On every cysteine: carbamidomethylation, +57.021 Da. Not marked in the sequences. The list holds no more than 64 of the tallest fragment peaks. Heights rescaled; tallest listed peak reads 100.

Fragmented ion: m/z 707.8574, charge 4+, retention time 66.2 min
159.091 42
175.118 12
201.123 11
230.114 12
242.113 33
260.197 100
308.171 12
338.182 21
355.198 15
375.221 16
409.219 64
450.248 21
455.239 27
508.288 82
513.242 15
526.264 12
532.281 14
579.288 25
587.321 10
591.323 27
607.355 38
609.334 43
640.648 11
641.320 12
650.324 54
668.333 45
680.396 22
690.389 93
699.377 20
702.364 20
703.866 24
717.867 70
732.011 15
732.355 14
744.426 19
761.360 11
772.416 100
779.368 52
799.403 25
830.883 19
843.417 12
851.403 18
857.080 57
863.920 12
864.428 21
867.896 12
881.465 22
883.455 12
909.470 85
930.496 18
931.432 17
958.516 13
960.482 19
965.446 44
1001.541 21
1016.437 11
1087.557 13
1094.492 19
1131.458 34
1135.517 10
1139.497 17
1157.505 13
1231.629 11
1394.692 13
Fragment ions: y2 +IK 260.197 | y3 +D 375.221 | y8 1001.541 | y10 +ET 1231.629 | y11 +Y 1394.692 | y18²⁺ 960.482 | y18³⁺ 640.648 | b7 772.416 | b8 +H 909.470 | b8²⁺ 455.239 | b10²⁺ +PG 532.281 | b14²⁺ 668.333 | b15²⁺ +V 717.867 | b16²⁺ +Y 799.403 | b17²⁺ +E 863.920 | b24³⁺ 857.080 | int(PGS) 242.113 | int(HFID) 513.242 | b17²⁺ M+1 864.428
Call: RLVSGMQHPGSAGGVYETTQHFIDIK
Assignment confidence: probable
Monoisotopic mass: 2827.4075 Da | Bond coverage: 10 of 25 | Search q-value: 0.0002 | Protein match: Protein ERGIC-53 (LMAN1, P49257) | Protein positions: 415-440 | Neutral mass: 2827.400 Da | Order not fixed by the main ion series: R1-Q7, P9-G10, S11-G14, T19-I23, I25-K26

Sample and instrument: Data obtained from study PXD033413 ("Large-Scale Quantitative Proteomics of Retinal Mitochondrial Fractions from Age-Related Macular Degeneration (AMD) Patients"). Sample source (organism): Homo sapiens. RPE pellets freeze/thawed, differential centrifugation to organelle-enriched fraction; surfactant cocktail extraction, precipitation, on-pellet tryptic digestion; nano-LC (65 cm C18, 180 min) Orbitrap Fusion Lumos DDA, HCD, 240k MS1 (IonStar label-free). Sample details: material: retinal pigment epithelium, organelle-enriched fraction; clinical group: early AMD (Minnesota Grading System stage 2). The protease here was trypsin. Which instrument? Orbitrap Fusion Lumos.